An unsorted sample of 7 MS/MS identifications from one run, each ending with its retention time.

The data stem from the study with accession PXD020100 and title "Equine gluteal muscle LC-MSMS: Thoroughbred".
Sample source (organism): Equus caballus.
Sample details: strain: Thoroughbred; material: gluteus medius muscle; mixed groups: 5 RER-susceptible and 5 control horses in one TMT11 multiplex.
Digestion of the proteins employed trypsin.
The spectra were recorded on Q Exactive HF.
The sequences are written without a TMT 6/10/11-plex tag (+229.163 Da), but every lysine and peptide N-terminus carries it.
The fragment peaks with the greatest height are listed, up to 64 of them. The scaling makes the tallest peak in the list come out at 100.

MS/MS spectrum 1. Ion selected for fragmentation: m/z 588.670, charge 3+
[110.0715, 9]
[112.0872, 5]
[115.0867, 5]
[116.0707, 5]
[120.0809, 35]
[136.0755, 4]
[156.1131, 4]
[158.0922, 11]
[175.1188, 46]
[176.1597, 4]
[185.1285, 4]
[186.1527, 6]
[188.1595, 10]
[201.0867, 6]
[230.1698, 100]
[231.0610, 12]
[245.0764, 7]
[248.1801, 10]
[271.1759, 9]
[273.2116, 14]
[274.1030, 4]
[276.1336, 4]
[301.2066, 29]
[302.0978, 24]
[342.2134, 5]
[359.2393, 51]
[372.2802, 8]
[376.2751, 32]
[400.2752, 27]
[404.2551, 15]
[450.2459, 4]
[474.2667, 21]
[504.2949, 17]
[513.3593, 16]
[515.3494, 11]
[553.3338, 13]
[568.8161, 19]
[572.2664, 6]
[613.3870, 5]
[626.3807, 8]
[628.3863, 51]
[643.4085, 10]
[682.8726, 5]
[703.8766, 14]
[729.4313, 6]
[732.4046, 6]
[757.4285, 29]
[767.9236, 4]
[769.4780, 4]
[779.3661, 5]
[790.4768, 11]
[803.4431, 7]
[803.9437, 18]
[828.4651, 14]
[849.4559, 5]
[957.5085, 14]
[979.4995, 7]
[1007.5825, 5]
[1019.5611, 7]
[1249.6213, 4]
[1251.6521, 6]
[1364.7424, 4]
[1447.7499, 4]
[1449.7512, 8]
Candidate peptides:
- AVLDEAEFQRK - 99%
Fragment ions:
[110.0715, 9] n/a
[112.0872, 5] imm. R-NH3
[115.0867, 5] n/a
[116.0707, 5] n/a
[120.0809, 35] imm. F
[136.0755, 4] n/a
[156.1131, 4] n/a
[158.0922, 11] n/a
[175.1188, 46] n/a
[176.1597, 4] n/a
[185.1285, 4] n/a
[186.1527, 6] n/a
[188.1595, 10] n/a
[201.0867, 6] internal EA
[230.1698, 100] intact tag
[231.0610, 12] n/a
[245.0764, 7] internal DE
[248.1801, 10] n/a
[271.1759, 9] n/a
[273.2116, 14] a1
[274.1030, 4] n/a
[276.1336, 4] internal FQ
[301.2066, 29] b1
[302.0978, 24] n/a
[342.2134, 5] n/a
[359.2393, 51] n/a
[372.2802, 8] a2
[376.2751, 32] y1
[400.2752, 27] b2
[404.2551, 15] y4^2
[450.2459, 4] n/a
[474.2667, 21] n/a
[504.2949, 17] y6^2
[513.3593, 16] b3
[515.3494, 11] y2-NH3
[553.3338, 13] n/a
[568.8161, 19] y7^2
[572.2664, 6] n/a
[613.3870, 5] n/a
[626.3807, 8] n/a
[628.3863, 51] b4
[643.4085, 10] y3-NH3
[682.8726, 5] y9^2
[703.8766, 14] n/a
[729.4313, 6] a5
[732.4046, 6] y10^2
[757.4285, 29] b5
[767.9236, 4] n/a
[769.4780, 4] n/a
[779.3661, 5] n/a
[790.4768, 11] y4-NH3
[803.4431, 7] n/a
[803.9437, 18] n/a
[828.4651, 14] b6
[849.4559, 5] n/a
[957.5085, 14] b7
[979.4995, 7] n/a
[1007.5825, 5] y6
[1019.5611, 7] n/a
[1249.6213, 4] n/a
[1251.6521, 6] y8
[1364.7424, 4] y9
[1447.7499, 4] n/a
[1449.7512, 8] n/a
tR = 61.0 min

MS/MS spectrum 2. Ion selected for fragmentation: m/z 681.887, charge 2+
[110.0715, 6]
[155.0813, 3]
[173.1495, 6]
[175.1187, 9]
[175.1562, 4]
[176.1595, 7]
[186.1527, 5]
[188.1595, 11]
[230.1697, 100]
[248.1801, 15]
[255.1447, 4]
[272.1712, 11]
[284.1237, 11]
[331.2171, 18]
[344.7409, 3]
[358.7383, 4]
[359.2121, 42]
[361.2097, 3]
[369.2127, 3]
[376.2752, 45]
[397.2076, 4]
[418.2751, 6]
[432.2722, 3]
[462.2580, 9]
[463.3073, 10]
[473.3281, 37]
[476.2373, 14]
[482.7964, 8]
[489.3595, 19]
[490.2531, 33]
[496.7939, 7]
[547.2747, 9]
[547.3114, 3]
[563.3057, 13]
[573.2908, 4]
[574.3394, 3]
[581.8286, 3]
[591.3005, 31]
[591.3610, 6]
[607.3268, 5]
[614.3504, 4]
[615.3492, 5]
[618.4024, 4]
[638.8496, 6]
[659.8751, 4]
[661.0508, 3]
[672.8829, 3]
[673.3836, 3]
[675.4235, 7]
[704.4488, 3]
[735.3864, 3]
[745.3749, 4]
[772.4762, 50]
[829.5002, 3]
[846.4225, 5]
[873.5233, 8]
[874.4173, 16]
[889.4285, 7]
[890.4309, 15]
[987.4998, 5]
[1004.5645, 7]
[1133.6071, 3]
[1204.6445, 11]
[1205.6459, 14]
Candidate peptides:
- EMTPGEIK - 99%
Fragment ions:
[110.0715, 6] n/a
[155.0813, 3] internal PG
[173.1495, 6] n/a
[175.1187, 9] n/a
[175.1562, 4] n/a
[176.1595, 7] n/a
[186.1527, 5] n/a
[188.1595, 11] n/a
[230.1697, 100] intact tag
[248.1801, 15] n/a
[255.1447, 4] n/a
[272.1712, 11] n/a
[284.1237, 11] internal PGE
[331.2171, 18] a1
[344.7409, 3] n/a
[358.7383, 4] n/a
[359.2121, 42] b1
[361.2097, 3] n/a
[369.2127, 3] n/a
[376.2752, 45] y1
[397.2076, 4] internal PGEI
[418.2751, 6] n/a
[432.2722, 3] n/a
[462.2580, 9] a2
[463.3073, 10] n/a
[473.3281, 37] n/a
[476.2373, 14] n/a
[482.7964, 8] n/a
[489.3595, 19] y2
[490.2531, 33] b2
[496.7939, 7] n/a
[547.2747, 9] n/a
[547.3114, 3] n/a
[563.3057, 13] a3
[573.2908, 4] b3-H2O
[574.3394, 3] n/a
[581.8286, 3] n/a
[591.3005, 31] b3
[591.3610, 6] n/a
[607.3268, 5] n/a
[614.3504, 4] n/a
[615.3492, 5] n/a
[618.4024, 4] y3
[638.8496, 6] n/a
[659.8751, 4] n/a
[661.0508, 3] n/a
[672.8829, 3] precursor-H2O^2
[673.3836, 3] precursor-H2O^2+i
[675.4235, 7] y4
[704.4488, 3] n/a
[735.3864, 3] n/a
[745.3749, 4] b5
[772.4762, 50] y5
[829.5002, 3] n/a
[846.4225, 5] a6
[873.5233, 8] y6
[874.4173, 16] b6
[889.4285, 7] n/a
[890.4309, 15] n/a
[987.4998, 5] b7
[1004.5645, 7] y7
[1133.6071, 3] n/a
[1204.6445, 11] n/a
[1205.6459, 14] n/a
tR = 57.5 min

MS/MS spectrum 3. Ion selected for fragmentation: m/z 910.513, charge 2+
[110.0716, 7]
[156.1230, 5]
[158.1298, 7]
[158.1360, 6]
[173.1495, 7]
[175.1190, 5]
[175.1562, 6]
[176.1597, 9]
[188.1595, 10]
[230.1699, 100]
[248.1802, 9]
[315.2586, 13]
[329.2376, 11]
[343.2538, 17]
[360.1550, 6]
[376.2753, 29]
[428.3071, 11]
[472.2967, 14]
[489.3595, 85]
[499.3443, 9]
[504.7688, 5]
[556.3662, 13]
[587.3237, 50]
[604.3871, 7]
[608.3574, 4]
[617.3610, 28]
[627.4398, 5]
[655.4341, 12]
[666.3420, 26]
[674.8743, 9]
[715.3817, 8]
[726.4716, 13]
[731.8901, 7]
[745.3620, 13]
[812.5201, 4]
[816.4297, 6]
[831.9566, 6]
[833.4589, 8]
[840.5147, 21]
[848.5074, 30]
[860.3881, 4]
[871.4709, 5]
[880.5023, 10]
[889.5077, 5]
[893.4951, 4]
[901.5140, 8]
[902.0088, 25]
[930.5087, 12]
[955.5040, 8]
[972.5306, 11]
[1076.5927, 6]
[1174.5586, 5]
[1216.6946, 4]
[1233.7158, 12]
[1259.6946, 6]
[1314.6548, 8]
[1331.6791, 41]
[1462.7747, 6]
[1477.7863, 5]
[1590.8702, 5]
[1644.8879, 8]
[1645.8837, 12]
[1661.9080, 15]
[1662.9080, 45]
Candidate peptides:
- LEDQTRPFDLK - 99%
Fragment ions:
[110.0716, 7] n/a
[156.1230, 5] n/a
[158.1298, 7] n/a
[158.1360, 6] n/a
[173.1495, 7] n/a
[175.1190, 5] n/a
[175.1562, 6] n/a
[176.1597, 9] n/a
[188.1595, 10] n/a
[230.1699, 100] intact tag
[248.1802, 9] n/a
[315.2586, 13] a1
[329.2376, 11] n/a
[343.2538, 17] b1
[360.1550, 6] internal PFD
[376.2753, 29] y1
[428.3071, 11] n/a
[472.2967, 14] b2
[489.3595, 85] y2
[499.3443, 9] n/a
[504.7688, 5] n/a
[556.3662, 13] n/a
[587.3237, 50] b3
[604.3871, 7] y3
[608.3574, 4] y8-H2O^2
[617.3610, 28] y8^2
[627.4398, 5] n/a
[655.4341, 12] n/a
[666.3420, 26] b9^2
[674.8743, 9] y9^2
[715.3817, 8] b4
[726.4716, 13] n/a
[731.8901, 7] n/a
[745.3620, 13] n/a
[812.5201, 4] n/a
[816.4297, 6] b5
[831.9566, 6] n/a
[833.4589, 8] n/a
[840.5147, 21] n/a
[848.5074, 30] y5
[860.3881, 4] n/a
[871.4709, 5] n/a
[880.5023, 10] n/a
[889.5077, 5] n/a
[893.4951, 4] n/a
[901.5140, 8] precursor-H2O^2
[902.0088, 25] precursor-NH3^2
[930.5087, 12] n/a
[955.5040, 8] b6-NH3
[972.5306, 11] b6
[1076.5927, 6] n/a
[1174.5586, 5] n/a
[1216.6946, 4] y8-NH3
[1233.7158, 12] y8
[1259.6946, 6] n/a
[1314.6548, 8] b9-NH3
[1331.6791, 41] b9
[1462.7747, 6] n/a
[1477.7863, 5] y10
[1590.8702, 5] n/a
[1644.8879, 8] n/a
[1645.8837, 12] n/a
[1661.9080, 15] n/a
[1662.9080, 45] n/a
tR = 69.2 min

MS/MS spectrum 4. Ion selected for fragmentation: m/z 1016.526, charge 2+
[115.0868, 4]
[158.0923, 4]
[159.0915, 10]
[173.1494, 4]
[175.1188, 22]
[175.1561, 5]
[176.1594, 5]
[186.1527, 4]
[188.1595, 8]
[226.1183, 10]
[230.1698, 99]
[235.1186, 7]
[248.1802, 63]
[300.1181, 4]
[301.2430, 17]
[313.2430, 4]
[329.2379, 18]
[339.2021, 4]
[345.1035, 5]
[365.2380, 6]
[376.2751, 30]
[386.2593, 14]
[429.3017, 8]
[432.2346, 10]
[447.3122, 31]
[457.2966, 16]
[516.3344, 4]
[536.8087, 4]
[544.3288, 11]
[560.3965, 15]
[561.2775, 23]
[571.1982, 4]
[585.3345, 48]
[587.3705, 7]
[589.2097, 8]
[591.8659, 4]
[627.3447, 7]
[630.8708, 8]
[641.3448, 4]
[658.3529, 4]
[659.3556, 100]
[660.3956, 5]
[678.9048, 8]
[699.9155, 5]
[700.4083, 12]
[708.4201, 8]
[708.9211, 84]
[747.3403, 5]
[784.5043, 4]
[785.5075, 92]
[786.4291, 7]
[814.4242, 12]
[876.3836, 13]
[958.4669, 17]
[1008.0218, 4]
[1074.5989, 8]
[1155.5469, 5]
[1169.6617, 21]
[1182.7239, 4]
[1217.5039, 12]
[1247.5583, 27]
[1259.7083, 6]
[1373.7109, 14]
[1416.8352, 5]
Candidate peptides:
- VGASDPSDSSDPQIAK - 99%
Fragment ions:
[115.0868, 4] n/a
[158.0923, 4] n/a
[159.0915, 10] n/a
[173.1494, 4] n/a
[175.1188, 22] n/a
[175.1561, 5] n/a
[176.1594, 5] n/a
[186.1527, 4] n/a
[188.1595, 8] n/a
[226.1183, 10] internal PQ
[230.1698, 99] intact tag
[235.1186, 7] n/a
[248.1802, 63] n/a
[300.1181, 4] internal SDP
[301.2430, 17] a1
[313.2430, 4] n/a
[329.2379, 18] b1
[339.2021, 4] internal PQI
[345.1035, 5] n/a
[365.2380, 6] n/a
[376.2751, 30] y1
[386.2593, 14] b2
[429.3017, 8] a3
[432.2346, 10] n/a
[447.3122, 31] y2
[457.2966, 16] b3
[516.3344, 4] a4
[536.8087, 4] n/a
[544.3288, 11] b4
[560.3965, 15] y3
[561.2775, 23] n/a
[571.1982, 4] n/a
[585.3345, 48] n/a
[587.3705, 7] n/a
[589.2097, 8] internal PSDSSD
[591.8659, 4] n/a
[627.3447, 7] n/a
[630.8708, 8] n/a
[641.3448, 4] b5-H2O
[658.3529, 4] n/a
[659.3556, 100] b5
[660.3956, 5] n/a
[678.9048, 8] n/a
[699.9155, 5] n/a
[700.4083, 12] n/a
[708.4201, 8] n/a
[708.9211, 84] n/a
[747.3403, 5] n/a
[784.5043, 4] n/a
[785.5075, 92] y5
[786.4291, 7] n/a
[814.4242, 12] n/a
[876.3836, 13] n/a
[958.4669, 17] b8
[1008.0218, 4] precursor-NH3^2
[1074.5989, 8] y8
[1155.5469, 5] n/a
[1169.6617, 21] n/a
[1182.7239, 4] n/a
[1217.5039, 12] n/a
[1247.5583, 27] b11
[1259.7083, 6] n/a
[1373.7109, 14] y11
[1416.8352, 5] n/a
tR = 59.6 min

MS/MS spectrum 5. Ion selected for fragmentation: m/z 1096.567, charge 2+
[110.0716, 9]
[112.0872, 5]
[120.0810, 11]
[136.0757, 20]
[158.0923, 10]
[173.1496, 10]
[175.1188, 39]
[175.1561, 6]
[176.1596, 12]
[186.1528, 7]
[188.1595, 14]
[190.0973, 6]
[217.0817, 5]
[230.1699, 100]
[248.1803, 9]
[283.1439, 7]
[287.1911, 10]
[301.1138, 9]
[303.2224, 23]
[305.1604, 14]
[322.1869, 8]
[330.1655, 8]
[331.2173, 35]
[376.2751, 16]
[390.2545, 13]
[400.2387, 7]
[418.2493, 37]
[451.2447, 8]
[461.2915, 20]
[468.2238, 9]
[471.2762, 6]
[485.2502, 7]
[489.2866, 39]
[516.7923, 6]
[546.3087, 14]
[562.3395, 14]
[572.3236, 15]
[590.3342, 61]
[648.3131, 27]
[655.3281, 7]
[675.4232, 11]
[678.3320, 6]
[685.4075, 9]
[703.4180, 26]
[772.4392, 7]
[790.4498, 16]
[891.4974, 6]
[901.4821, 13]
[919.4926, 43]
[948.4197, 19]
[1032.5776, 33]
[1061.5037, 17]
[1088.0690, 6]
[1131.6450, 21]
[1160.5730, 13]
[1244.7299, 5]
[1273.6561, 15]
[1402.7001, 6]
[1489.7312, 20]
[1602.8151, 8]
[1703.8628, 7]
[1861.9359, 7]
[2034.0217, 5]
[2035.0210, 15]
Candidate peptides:
- TSATISELVIGNEYYFR - 99%
Fragment ions:
[110.0716, 9] n/a
[112.0872, 5] imm. R-NH3
[120.0810, 11] imm. F
[136.0757, 20] imm. Y
[158.0923, 10] y1-NH3
[173.1496, 10] n/a
[175.1188, 39] y1
[175.1561, 6] n/a
[176.1596, 12] n/a
[186.1528, 7] n/a
[188.1595, 14] n/a
[190.0973, 6] n/a
[217.0817, 5] internal SE
[230.1699, 100] intact tag
[248.1803, 9] n/a
[283.1439, 7] n/a
[287.1911, 10] n/a
[301.1138, 9] internal GNE
[303.2224, 23] a1
[305.1604, 14] y2-NH3
[322.1869, 8] y2
[330.1655, 8] internal ISE
[331.2173, 35] b1
[376.2751, 16] n/a
[390.2545, 13] a2
[400.2387, 7] b2-H2O
[418.2493, 37] b2
[451.2447, 8] n/a
[461.2915, 20] a3
[468.2238, 9] y3-NH3
[471.2762, 6] b3-H2O
[485.2502, 7] y3
[489.2866, 39] b3
[516.7923, 6] n/a
[546.3087, 14] n/a
[562.3395, 14] a4
[572.3236, 15] b4-H2O
[590.3342, 61] b4
[648.3131, 27] y4
[655.3281, 7] n/a
[675.4232, 11] a5
[678.3320, 6] n/a
[685.4075, 9] b5-H2O
[703.4180, 26] b5
[772.4392, 7] b6-H2O
[790.4498, 16] b6
[891.4974, 6] a7
[901.4821, 13] b7-H2O
[919.4926, 43] b7
[948.4197, 19] y7
[1032.5776, 33] b8
[1061.5037, 17] y8
[1088.0690, 6] precursor-NH3^2
[1131.6450, 21] b9
[1160.5730, 13] y9
[1244.7299, 5] b10
[1273.6561, 15] y10
[1402.7001, 6] y11
[1489.7312, 20] y12
[1602.8151, 8] y13
[1703.8628, 7] y14
[1861.9359, 7] y16
[2034.0217, 5] n/a
[2035.0210, 15] n/a
tR = 103.4 min

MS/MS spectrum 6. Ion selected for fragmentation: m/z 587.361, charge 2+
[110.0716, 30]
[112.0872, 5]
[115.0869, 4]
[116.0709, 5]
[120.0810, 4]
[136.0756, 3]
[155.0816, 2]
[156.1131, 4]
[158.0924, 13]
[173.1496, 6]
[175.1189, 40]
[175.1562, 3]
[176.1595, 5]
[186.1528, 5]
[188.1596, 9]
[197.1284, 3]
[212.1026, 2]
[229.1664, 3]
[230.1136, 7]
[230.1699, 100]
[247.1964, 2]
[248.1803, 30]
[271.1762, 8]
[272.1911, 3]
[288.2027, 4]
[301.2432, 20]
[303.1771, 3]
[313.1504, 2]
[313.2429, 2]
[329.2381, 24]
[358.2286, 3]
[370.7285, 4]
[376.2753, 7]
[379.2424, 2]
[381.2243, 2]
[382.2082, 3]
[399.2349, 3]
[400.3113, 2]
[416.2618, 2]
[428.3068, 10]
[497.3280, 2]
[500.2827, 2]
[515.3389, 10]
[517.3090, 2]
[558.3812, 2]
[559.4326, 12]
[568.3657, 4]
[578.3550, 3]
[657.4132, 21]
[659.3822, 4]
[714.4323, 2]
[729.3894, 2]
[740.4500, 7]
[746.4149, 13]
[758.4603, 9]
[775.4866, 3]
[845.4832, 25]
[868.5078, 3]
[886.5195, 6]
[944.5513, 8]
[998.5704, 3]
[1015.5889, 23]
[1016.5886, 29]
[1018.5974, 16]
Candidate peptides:
- VVSAATQLR - 99%
Fragment ions:
[110.0716, 30] n/a
[112.0872, 5] imm. R-NH3
[115.0869, 4] n/a
[116.0709, 5] n/a
[120.0810, 4] n/a
[136.0756, 3] n/a
[155.0816, 2] n/a
[156.1131, 4] n/a
[158.0924, 13] y1-NH3
[173.1496, 6] n/a
[175.1189, 40] y1
[175.1562, 3] n/a
[176.1595, 5] n/a
[186.1528, 5] n/a
[188.1596, 9] n/a
[197.1284, 3] n/a
[212.1026, 2] internal TQ-H2O
[229.1664, 3] n/a
[230.1136, 7] internal TQ
[230.1699, 100] intact tag
[247.1964, 2] n/a
[248.1803, 30] n/a
[271.1762, 8] y2-NH3
[272.1911, 3] n/a
[288.2027, 4] y2
[301.2432, 20] a1
[303.1771, 3] n/a
[313.1504, 2] n/a
[313.2429, 2] n/a
[329.2381, 24] b1
[358.2286, 3] n/a
[370.7285, 4] n/a
[376.2753, 7] n/a
[379.2424, 2] n/a
[381.2243, 2] n/a
[382.2082, 3] n/a
[399.2349, 3] y3-NH3
[400.3113, 2] a2
[416.2618, 2] y3
[428.3068, 10] b2
[497.3280, 2] b3-H2O
[500.2827, 2] y4-NH3
[515.3389, 10] b3
[517.3090, 2] y4
[558.3812, 2] n/a
[559.4326, 12] n/a
[568.3657, 4] b4-H2O
[578.3550, 3] precursor-H2O^2
[657.4132, 21] b5
[659.3822, 4] y6
[714.4323, 2] n/a
[729.3894, 2] y7-NH3
[740.4500, 7] b6-H2O
[746.4149, 13] y7
[758.4603, 9] b6
[775.4866, 3] n/a
[845.4832, 25] y8
[868.5078, 3] b7-H2O
[886.5195, 6] b7
[944.5513, 8] n/a
[998.5704, 3] n/a
[1015.5889, 23] n/a
[1016.5886, 29] n/a
[1018.5974, 16] n/a
tR = 51.6 min

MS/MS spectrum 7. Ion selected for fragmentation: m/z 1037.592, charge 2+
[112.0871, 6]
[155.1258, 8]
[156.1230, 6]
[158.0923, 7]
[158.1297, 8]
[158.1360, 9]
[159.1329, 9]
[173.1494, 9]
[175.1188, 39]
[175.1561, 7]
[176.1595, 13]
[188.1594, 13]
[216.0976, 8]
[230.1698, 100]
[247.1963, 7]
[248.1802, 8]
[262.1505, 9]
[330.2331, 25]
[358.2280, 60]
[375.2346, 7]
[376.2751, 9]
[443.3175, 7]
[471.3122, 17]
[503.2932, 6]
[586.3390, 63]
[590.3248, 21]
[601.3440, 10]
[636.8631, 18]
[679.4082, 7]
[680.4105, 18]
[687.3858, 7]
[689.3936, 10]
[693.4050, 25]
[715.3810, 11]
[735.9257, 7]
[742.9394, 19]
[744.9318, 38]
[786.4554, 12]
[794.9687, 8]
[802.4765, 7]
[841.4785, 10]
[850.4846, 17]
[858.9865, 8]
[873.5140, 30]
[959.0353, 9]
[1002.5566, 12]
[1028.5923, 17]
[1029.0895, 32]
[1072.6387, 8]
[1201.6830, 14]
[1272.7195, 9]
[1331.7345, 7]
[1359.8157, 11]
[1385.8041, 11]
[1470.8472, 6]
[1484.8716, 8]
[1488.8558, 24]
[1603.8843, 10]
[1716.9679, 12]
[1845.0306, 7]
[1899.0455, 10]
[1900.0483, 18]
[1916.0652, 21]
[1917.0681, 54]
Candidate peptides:
- QLDEKEALVSQLSR - 99%
Fragment ions:
[112.0871, 6] imm. R-NH3
[155.1258, 8] n/a
[156.1230, 6] n/a
[158.0923, 7] y1-NH3
[158.1297, 8] n/a
[158.1360, 9] n/a
[159.1329, 9] n/a
[173.1494, 9] n/a
[175.1188, 39] y1
[175.1561, 7] n/a
[176.1595, 13] n/a
[188.1594, 13] n/a
[216.0976, 8] internal SQ
[230.1698, 100] intact tag
[247.1963, 7] n/a
[248.1802, 8] n/a
[262.1505, 9] y2
[330.2331, 25] a1
[358.2280, 60] b1
[375.2346, 7] y3
[376.2751, 9] n/a
[443.3175, 7] a2
[471.3122, 17] b2
[503.2932, 6] y4
[586.3390, 63] b3
[590.3248, 21] y5
[601.3440, 10] n/a
[636.8631, 18] b7^2
[679.4082, 7] n/a
[680.4105, 18] y10^2
[687.3858, 7] a4
[689.3936, 10] y6
[693.4050, 25] b8^2
[715.3810, 11] b4
[735.9257, 7] y11-H2O^2
[742.9394, 19] b9^2
[744.9318, 38] y11^2
[786.4554, 12] b10^2
[794.9687, 8] n/a
[802.4765, 7] y7
[841.4785, 10] b11-H2O^2
[850.4846, 17] b11^2
[858.9865, 8] y13^2
[873.5140, 30] y8
[959.0353, 9] n/a
[1002.5566, 12] y9
[1028.5923, 17] precursor-H2O^2
[1029.0895, 32] precursor-NH3^2
[1072.6387, 8] b5
[1201.6830, 14] b6
[1272.7195, 9] b7
[1331.7345, 7] n/a
[1359.8157, 11] y10
[1385.8041, 11] b8
[1470.8472, 6] y11-H2O
[1484.8716, 8] b9
[1488.8558, 24] y11
[1603.8843, 10] y12
[1716.9679, 12] y13
[1845.0306, 7] n/a
[1899.0455, 10] n/a
[1900.0483, 18] n/a
[1916.0652, 21] n/a
[1917.0681, 54] n/a
tR = 76.5 min